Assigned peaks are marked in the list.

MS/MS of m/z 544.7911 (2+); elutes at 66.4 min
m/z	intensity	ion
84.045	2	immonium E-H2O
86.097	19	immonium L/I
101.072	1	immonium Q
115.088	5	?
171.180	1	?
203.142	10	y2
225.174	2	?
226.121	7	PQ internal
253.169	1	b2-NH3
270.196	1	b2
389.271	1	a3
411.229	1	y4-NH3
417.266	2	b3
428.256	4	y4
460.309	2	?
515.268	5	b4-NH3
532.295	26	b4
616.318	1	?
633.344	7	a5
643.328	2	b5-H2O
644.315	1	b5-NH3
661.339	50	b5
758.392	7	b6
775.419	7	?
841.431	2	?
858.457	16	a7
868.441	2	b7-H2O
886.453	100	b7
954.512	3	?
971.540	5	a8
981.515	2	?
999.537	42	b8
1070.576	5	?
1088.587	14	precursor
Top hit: RLFDEPQLA (firm)
Molecular formula: C49H77N13O15
Precursor error: +1.3 ppm
Backbone bonds with an ion: 7 of 8

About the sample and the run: The sample under study is from Homo sapiens. Sample conditions: run type: fraction series; strain: SK-N-MC expressing HLA-A*02:01; material: cells; health: Ewing sarcoma; treatment: untreated; extract: HLA class I peptides (bb7.2 immunoprecipitation); fraction: 1. Prep note: protease digestion skipped. These spectra were measured on Orbitrap Fusion.